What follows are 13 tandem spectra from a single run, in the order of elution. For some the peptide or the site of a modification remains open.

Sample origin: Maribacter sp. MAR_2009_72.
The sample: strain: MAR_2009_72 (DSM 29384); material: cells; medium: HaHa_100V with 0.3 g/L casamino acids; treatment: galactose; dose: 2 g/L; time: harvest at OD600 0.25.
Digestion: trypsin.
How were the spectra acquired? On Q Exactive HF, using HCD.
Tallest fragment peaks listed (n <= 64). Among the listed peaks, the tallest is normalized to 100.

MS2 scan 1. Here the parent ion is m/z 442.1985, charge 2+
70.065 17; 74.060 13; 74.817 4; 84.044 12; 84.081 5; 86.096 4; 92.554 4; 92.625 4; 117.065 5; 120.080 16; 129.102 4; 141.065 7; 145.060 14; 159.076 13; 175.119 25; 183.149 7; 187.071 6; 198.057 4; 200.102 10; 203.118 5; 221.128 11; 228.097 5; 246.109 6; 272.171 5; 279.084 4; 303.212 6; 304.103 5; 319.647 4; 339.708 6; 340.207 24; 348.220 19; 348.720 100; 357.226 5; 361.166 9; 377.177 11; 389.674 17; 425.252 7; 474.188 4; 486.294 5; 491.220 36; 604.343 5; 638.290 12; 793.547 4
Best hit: SGTFNSDR (confidence 99%)
Assignments: imm. T 74.060, a2 117.065, imm. F 120.080, b2 145.060, y1 175.119, b3-H2O 228.097, b3 246.109, y5++ 319.647, y6-H2O++ 361.166, y3 377.177, y7-H2O++ 389.674, y4 491.220, y5 638.290

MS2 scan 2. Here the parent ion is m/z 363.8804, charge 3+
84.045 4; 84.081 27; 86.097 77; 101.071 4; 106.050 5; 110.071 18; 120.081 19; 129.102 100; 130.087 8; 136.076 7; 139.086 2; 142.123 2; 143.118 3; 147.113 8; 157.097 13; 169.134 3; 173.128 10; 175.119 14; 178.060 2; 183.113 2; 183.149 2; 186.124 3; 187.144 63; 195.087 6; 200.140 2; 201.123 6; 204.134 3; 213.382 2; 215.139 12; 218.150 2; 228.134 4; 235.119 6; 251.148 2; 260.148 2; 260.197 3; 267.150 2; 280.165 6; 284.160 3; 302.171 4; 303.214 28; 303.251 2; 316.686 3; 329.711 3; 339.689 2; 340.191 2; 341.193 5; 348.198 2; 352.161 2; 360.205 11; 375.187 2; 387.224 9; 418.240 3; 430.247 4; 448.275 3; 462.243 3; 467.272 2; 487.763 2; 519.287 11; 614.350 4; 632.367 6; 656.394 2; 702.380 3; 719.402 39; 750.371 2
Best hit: GVTISITDKR (confidence 99%)
Assignments: imm. K-NH3 84.081, imm. L/I 86.097, a2 129.102, b2-H2O 139.086, b2 157.097, int. VT-CO 173.128, y1 175.119, int. VT-H2O 183.113, int. TI-CO 187.144, int. VT 201.123, int. TI 215.139, y4++ 260.148, int. TIS-H2O 284.160, int. TIS 302.171, y2 303.214, y5++ 316.686, y6++ 360.205, y3 418.240, y8++ 467.272, y4 519.287, y5 632.367, y6-NH3 702.380, y6 719.402

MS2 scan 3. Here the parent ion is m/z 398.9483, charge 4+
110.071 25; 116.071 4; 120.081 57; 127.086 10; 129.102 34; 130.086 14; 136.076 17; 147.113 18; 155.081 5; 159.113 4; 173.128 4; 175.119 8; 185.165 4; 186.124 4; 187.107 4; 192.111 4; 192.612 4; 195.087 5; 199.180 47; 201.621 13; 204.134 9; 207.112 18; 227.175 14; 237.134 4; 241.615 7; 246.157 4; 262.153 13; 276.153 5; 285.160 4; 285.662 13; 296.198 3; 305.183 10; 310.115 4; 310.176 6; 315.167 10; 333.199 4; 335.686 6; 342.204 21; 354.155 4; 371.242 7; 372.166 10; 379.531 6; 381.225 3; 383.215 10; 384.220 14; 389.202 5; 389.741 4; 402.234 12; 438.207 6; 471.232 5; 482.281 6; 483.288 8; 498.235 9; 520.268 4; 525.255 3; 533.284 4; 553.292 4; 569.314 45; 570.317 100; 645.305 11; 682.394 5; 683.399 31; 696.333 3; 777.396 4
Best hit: SFHVKDSEFNPTGK (confidence 90%)
Assignments: imm. H 110.071, imm. F 120.081, y1-H2O 129.102, y1-NH3 130.086, y1 147.113, y2-H2O 186.124, y2-NH3 187.107, y4++ 201.621, y2 204.134, a2 207.112, y3 305.183, b3-H2O 354.155, b3 372.166, y4-H2O 384.220, y4 402.234, b4 471.232

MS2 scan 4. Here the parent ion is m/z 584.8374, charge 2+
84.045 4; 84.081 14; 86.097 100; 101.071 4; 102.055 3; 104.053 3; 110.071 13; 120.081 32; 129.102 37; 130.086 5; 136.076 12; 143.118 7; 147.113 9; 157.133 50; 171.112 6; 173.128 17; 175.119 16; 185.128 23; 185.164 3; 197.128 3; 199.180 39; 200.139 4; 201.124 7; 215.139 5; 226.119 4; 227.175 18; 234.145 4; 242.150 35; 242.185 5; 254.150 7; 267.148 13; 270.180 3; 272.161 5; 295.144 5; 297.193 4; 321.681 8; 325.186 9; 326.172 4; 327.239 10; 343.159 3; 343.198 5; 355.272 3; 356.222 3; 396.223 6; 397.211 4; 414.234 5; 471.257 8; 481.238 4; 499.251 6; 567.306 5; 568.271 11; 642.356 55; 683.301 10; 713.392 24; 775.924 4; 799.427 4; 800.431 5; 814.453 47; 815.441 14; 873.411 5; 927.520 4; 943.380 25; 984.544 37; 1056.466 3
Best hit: AIGLTAPAVAER (confidence 99%)
Assignments: imm. E-H2O 84.045, imm. L/I 86.097, imm. E 102.055, int. IG-CO 143.118, a2 157.133, int. IG 171.112, y1 175.119, b2 185.128, int. LT-H2O 197.128, int. LT 215.139, b3 242.150, int. GLT-H2O 254.150, int. GLT 272.161, y6++ 321.681, int. GLTA 343.198, y6 642.356, y7 713.392, y9 927.520, y10 984.544
Probable second peptide in the scan: LLEMDSGNYK/2 at m/z 585.28, with y1 147.113, b2 227.175, y4 481.238, y5 568.271, y6 683.301, y8 943.380, y9 1056.466

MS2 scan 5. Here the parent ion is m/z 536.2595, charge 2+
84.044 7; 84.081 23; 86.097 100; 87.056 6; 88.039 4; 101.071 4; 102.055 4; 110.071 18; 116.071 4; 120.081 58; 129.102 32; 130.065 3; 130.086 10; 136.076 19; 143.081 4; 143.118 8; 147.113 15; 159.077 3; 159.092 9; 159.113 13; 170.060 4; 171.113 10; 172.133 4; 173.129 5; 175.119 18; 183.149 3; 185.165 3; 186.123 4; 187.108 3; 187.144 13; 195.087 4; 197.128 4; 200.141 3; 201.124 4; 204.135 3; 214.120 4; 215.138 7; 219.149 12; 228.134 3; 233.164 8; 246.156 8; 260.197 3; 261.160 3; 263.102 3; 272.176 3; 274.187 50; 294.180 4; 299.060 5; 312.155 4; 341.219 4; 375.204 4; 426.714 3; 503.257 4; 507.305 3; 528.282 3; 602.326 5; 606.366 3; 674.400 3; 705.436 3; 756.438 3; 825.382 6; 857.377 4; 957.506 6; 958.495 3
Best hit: TIFDYQER (confidence 70%)
Assignments: imm. E-H2O 84.044, imm. L/I 86.097, imm. D 88.039, imm. Q 101.071, imm. E 102.055, imm. F 120.081, imm. Y 136.076, y1 175.119, a2 187.144, b2-H2O 197.128, b2 215.138, y6 857.377

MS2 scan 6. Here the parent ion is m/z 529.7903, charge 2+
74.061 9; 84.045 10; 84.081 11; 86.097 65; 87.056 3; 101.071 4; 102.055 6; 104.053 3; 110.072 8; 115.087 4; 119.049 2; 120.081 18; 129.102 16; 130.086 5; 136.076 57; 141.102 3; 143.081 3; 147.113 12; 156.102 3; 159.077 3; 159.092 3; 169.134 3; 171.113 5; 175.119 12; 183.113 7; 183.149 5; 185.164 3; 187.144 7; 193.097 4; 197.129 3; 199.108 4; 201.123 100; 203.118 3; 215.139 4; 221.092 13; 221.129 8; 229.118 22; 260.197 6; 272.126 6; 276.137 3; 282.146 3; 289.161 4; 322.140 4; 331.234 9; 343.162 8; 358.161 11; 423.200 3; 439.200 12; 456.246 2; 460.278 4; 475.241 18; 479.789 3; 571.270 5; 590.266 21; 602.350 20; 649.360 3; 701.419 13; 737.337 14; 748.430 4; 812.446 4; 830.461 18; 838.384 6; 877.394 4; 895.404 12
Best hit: DIEVAAEALK (confidence 99%)
Assignments: imm. E-H2O 84.045, imm. K-NH3 84.081, imm. L/I 86.097, imm. E 102.055, int. AA-CO 115.087, y1-H2O 129.102, y1-NH3 130.086, int. AA 143.081, y1 147.113, int. VA 171.113, a2 201.123, b2 229.118, y2 260.197, int. AAE 272.126, y3 331.234, int. AAEA 343.162, b3 358.161, y4 460.278, y6 602.350, y7 701.419, y8-H2O 812.446, y8 830.461
Probable second peptide in the scan: YGTFDWNR/2 at m/z 529.74, with y1 175.119, b2 221.092, y2 289.161, b3 322.140, y3 475.241, y4 590.266, y5 737.337, y6 838.384, y7 895.404

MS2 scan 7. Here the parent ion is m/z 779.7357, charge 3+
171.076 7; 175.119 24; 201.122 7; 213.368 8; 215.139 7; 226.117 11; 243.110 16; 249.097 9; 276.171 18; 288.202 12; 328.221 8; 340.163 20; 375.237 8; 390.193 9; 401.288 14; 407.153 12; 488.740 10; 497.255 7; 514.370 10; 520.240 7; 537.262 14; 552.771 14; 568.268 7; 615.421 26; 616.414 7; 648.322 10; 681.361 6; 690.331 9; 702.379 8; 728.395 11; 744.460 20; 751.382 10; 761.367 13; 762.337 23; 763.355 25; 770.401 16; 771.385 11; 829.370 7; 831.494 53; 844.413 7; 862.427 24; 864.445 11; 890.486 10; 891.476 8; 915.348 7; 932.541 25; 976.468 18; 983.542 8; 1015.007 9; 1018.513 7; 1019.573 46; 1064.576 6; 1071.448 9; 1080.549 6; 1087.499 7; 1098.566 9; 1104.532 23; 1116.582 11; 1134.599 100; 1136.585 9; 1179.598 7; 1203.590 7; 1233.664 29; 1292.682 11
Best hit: FKVSEGDVNQVDSTSETILLR (confidence 99%)
Assignments: y1 175.119, int. TI 215.139, int. NQ 243.110, b2 276.171, y2 288.202, int. TIL 328.221, b3 375.237, y3 401.288, b9++ 488.740, y4 514.370, b10++ 552.771, y5 615.421, y12++ 681.361, y6 744.460, b7 763.355, y7 831.494, b8-H2O 844.413, b8 862.427, y8 932.541, b9 976.468, y9 1019.573, b10-NH3 1087.499, b10 1104.532, y10-H2O 1116.582, y10 1134.599, b11 1203.590, y11 1233.664

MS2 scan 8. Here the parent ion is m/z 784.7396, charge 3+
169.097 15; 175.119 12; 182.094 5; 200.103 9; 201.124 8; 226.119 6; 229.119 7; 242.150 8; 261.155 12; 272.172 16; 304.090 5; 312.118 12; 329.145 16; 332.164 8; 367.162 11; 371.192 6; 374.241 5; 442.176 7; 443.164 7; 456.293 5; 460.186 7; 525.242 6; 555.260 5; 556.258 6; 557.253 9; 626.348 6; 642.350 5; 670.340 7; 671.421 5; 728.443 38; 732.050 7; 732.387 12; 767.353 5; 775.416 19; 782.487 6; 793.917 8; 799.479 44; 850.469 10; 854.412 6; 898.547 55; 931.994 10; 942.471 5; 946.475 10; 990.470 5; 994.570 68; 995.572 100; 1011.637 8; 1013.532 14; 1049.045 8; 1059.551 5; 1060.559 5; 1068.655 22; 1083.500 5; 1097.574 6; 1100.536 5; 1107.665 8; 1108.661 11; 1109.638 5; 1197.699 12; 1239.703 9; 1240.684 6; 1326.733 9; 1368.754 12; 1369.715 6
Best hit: SAPAYYLNLGDKINETDIINK (confidence 90%)
Assignments: y2 261.155, y3 374.241, y19+++ 732.050, y19+++ isotope 732.387, y14++ 793.917, y15++ 850.469, y16++ 931.994, y8 946.475, y17++ 1013.532, y18++ 1049.045, y9 1059.551, y9 isotope 1060.559, y19++ 1097.574

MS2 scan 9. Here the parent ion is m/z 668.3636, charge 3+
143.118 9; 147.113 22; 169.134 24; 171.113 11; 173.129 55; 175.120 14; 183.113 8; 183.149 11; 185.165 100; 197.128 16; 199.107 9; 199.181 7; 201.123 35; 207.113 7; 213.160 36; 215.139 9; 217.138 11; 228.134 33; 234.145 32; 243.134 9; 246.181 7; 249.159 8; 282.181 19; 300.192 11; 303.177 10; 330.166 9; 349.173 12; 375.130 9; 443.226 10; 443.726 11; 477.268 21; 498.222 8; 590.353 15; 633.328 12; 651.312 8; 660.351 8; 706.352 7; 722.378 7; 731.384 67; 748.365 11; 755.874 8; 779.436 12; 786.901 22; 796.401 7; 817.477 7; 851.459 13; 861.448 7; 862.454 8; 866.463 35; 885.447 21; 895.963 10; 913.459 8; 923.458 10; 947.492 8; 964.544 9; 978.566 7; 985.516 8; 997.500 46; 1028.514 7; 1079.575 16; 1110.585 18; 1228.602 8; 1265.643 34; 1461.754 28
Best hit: LVSIEPVGEDFNIIKDSK (confidence 99%)
Assignments: y1 147.113, int. PV-CO 169.134, int. SI-CO 173.129, int. SI-H2O 183.113, a2 185.165, int. PV 197.128, int. SI 201.123, b2 213.160, int. IE-CO 215.139, y2 234.145, int. IE 243.134, b3-H2O 282.181, b3 300.192, int. SIE 330.166, y3 349.173, y4 477.268, int. PVGED 498.222, y5 590.353, y11++ 633.328, y13-H2O++ 722.378, y13++ 731.384, y14-H2O++ 786.901, y7 817.477, y16++ 895.963, y8 964.544, y9 1079.575, y11 1265.643, y13 1461.754
Probable second peptide in the scan: AGVLMSSFVAEVK/2 at m/z 669.36, with b3 228.134, y2 246.181, y7 779.436, y8 866.463, y9 997.500, y10 1110.585

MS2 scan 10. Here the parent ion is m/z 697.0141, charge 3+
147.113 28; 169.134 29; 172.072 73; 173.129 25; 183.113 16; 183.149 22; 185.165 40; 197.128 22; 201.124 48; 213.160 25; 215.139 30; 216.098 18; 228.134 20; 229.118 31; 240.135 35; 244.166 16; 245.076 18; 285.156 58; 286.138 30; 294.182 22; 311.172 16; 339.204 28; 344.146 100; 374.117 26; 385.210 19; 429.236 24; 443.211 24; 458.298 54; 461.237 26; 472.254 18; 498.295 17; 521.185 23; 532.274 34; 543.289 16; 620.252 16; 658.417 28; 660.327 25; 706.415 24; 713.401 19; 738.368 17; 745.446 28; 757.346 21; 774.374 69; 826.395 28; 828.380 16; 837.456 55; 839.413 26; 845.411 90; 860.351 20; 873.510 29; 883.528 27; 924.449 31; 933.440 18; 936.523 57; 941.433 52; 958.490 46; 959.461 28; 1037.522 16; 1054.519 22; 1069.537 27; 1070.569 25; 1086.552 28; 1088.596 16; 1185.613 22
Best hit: GNLVDEEFVQIANQADQAK (confidence 99%)
Assignments: y1 147.113, b2 172.072, y2-NH3 201.124, b3 285.156, int. VDE 344.146, int. DEE 374.117, y4 461.237, int. DEEF 521.185, y5 532.274, y6 660.327, b7 757.346, y7 774.374, y8-NH3 828.380, y8 845.411, y9 958.490, y10-NH3 1069.537, y10 1086.552, y11 1185.613

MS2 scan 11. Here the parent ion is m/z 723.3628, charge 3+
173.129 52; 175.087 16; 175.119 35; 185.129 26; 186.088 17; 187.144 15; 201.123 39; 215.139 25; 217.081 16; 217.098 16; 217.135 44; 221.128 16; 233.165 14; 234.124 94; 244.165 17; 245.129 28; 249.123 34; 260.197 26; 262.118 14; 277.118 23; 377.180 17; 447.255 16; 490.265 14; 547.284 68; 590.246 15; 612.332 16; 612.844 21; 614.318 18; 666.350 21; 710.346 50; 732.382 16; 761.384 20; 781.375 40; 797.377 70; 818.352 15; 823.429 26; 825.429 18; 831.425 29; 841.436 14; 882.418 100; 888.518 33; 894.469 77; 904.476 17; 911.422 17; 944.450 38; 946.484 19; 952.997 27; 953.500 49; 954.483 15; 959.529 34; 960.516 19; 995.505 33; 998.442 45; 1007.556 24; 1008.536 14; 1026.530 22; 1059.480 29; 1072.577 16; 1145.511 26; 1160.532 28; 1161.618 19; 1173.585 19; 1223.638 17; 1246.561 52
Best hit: ANNIKEGIDAFITDYNELK (confidence 90%)
Assignments: b2 186.088, y2 260.197, y5 666.350, b7-NH3 710.346, y6 781.375, b8-NH3 823.429, y7 882.418, y8 995.505, b10 1026.530, b11 1173.585
Probable second peptide in the scan: LTGLHETAAITDFSYGISDR/3 at m/z 723.03, with y1 175.119, b2 215.139, y3 377.180, y4 490.265, y5 547.284, y7 797.377, b9 894.469, y8 944.450, b10 1007.556, y9 1059.480, y10 1160.532, b12 1223.638

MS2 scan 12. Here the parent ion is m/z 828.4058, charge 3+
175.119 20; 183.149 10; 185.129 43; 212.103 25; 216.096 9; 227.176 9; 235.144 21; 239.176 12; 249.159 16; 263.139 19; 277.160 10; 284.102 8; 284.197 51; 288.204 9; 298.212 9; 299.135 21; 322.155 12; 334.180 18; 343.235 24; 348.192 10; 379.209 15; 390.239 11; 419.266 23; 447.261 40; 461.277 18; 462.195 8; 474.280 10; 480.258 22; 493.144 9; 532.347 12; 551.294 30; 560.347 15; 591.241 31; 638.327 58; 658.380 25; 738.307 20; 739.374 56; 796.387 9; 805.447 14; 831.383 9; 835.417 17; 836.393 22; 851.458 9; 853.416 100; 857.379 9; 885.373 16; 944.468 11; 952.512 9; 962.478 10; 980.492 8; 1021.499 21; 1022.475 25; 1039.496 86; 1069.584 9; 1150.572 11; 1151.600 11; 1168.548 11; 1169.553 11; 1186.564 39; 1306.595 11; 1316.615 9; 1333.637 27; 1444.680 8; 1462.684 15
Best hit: LAVYIPNSYEFFWNTSATGFR (confidence 99%)
Assignments: y1 175.119, b2 185.129, int. PN 212.103, int. NT 216.096, int. VY-CO 235.144, int. VY 263.139, b3 284.197, int. PNS 299.135, y3 379.209, a4 419.266, b4 447.261, int. PNSY 462.195, y4 480.258, a5 532.347, y5 551.294, b5 560.347, int. PNSYE 591.241, y6 638.327, int. PNSYEF 738.307, y7 739.374, y8-NH3 836.393, y8 853.416, y9-NH3 1022.475, y9 1039.496, b10 1150.572, y10-H2O 1168.548, y10-H2O isotope 1169.553, y10 1186.564, y11-NH3 1316.615, y11 1333.637, y12 1462.684

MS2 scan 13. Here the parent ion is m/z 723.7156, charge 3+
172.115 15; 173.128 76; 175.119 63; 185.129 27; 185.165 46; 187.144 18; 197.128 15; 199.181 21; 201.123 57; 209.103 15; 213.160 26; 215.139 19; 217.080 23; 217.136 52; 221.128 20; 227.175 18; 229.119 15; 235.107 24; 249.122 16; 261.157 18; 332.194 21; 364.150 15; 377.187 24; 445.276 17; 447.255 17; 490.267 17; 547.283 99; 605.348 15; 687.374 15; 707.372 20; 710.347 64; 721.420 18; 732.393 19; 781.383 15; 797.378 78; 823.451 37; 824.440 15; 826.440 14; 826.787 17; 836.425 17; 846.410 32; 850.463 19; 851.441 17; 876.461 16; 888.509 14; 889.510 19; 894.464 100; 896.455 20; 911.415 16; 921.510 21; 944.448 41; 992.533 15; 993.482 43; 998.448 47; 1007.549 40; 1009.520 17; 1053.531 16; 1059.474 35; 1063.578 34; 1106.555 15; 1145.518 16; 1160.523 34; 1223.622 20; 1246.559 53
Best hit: KQNVFNDFIAAAEYLIANK (confidence 99%)
Assignments: y2 261.157, y3 332.194, y4 445.276, y6 721.420, b14-H2O++ 797.378, b7 846.410, y7 850.463, y8 921.510, y9 992.533, b8 993.482, y10 1063.578, b9 1106.555
Probable second peptide in the scan: LTGLHETAAITDFSYGISDR/3 at m/z 723.03, with y1 175.119, b2 215.139, y5 547.283, y6 710.347, b9 894.464, y8 944.448, b10 1007.549, y9 1059.474, y10 1160.523, b12 1223.622